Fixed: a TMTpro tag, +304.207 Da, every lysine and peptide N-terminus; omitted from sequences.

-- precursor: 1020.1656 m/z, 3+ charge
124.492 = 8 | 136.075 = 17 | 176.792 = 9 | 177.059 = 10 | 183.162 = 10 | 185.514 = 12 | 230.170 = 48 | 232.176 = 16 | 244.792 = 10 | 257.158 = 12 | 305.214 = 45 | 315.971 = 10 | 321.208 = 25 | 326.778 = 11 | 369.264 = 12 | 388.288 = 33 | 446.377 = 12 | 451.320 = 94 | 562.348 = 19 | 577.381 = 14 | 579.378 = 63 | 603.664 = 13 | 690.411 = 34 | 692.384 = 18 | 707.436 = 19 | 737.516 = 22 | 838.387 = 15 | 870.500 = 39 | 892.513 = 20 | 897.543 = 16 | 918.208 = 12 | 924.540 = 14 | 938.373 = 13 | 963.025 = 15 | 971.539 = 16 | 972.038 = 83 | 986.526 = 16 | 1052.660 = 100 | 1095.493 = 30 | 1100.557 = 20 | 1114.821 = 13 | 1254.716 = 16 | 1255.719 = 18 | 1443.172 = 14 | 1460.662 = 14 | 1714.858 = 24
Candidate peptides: {"KSLDSDESEDEDDDYQQK": 0.99}
Modified residues: only the fixed ones
Elemental formula: C109[13C]21H203N25[15N]6O52
Mass error: +1.0 ppm
Cleavages seen: 10 of 17
Protein: 28 kDa heat- and acid-stable phosphoprotein (Pdap1, Q3UHX2)
Position in protein: 56-73
Stretches of unproven order: S2-D4, S5-D6, S8-D10, E11-D12
Ion assignments:
Y immonium 136.08
whole tag 305.21
b1++ 369.26
y1 451.32
y2-NH3 562.35
y2 579.38
y3-NH3 690.41
b7++ 692.38
y3 707.44
b1 737.52
y4 870.50
b4 1052.66
y6 1100.56
b6 1254.72
b6 iso1 1255.72
b10 1714.86

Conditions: The sample analysed here came from Mus musculus. Experimental condition: strain: C57BL/6J; genotype: wild type; mixed in run: ages 6, 15, 24 and 30 months. Digested with trypsin. What were the spectra measured on? Orbitrap Fusion Lumos.